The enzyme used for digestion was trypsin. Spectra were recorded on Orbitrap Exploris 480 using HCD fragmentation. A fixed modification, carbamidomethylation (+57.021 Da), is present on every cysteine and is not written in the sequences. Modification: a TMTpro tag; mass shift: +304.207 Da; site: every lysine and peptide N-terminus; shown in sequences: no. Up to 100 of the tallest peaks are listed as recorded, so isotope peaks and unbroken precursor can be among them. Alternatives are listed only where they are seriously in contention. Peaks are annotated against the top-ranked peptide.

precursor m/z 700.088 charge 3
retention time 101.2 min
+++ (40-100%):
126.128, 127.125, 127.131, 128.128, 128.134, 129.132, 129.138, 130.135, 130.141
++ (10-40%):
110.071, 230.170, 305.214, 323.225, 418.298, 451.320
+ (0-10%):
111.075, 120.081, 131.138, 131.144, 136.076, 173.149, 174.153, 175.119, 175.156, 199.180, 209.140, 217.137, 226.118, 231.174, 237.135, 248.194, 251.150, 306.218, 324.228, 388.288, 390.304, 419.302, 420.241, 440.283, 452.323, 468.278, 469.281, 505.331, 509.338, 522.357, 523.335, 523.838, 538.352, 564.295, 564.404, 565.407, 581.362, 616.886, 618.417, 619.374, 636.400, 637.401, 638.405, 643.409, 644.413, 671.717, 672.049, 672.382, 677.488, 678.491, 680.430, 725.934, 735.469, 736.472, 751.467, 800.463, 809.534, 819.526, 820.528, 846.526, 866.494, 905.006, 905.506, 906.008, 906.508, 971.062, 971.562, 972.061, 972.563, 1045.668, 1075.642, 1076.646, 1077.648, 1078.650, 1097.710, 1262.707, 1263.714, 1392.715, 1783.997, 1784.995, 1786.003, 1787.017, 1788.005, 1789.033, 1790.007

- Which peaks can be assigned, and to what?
  126.128  reporter ion
127.125  reporter ion
127.131  reporter ion
128.128  reporter ion
128.134  reporter ion
129.132  reporter ion
129.138  reporter ion
130.135  reporter ion
130.141  reporter ion
131.138  reporter ion
131.144  reporter ion
136.076  imm. Y
305.214  cleaved tag
306.218  cleaved tag+i
440.283  a1
451.320  y1
452.323  y1+i
468.278  b1
469.281  b1+i
581.362  b2
616.886  y4^2
619.374  internal ADK
637.401  y2
638.405  y2+i
680.430  b3
751.467  b4
800.463  y3
866.494  b5

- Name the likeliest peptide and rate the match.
  #1 YLVADKYWK: near certain, 99%